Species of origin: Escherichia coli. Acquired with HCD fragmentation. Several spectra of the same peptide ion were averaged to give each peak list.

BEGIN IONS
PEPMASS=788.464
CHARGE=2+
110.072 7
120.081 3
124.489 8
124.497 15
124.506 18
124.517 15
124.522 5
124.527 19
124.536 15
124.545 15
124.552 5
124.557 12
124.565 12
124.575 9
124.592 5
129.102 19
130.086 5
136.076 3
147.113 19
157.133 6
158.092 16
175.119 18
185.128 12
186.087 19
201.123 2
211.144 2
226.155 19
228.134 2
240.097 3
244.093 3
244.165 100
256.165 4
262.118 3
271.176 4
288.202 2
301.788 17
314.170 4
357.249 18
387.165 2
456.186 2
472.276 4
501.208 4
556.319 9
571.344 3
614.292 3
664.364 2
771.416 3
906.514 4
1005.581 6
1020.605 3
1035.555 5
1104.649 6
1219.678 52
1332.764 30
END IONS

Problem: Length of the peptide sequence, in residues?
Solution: Residue count: 16.

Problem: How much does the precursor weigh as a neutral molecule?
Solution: 1574.913 Da, i.e. (m/z − 1.00728) × 2.

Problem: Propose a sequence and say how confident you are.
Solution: LAASGRPGPVVVDLPK (99%)

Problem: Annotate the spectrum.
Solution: 147.113 is y1, 244.165 is y2, 357.249 is y3, 472.276 is y4, 571.344 is y5, 1020.605 is y10, 185.128 is b2, 256.165 is b3, 556.319 is b6, 906.514 is b10, 1005.581 is b11, 1104.649 is b12, 1219.678 is b13, 1332.764 is b14, 129.102 is y1-H2O, 130.086 is y1-NH3, 226.155 is y2-H2O, 157.133 is a2, 211.144 is int LP, 314.170 is int VVD

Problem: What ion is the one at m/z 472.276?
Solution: The ion y4 gives the peak at m/z 472.276; it corresponds to the last 4 residues (DLPK), charge 1+.

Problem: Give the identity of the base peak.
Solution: m/z 244.165 = y2; the last 2 residues (PK), charge 1+.

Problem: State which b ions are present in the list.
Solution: b2, b3, b6, b10, b11, b12, b13 and b14.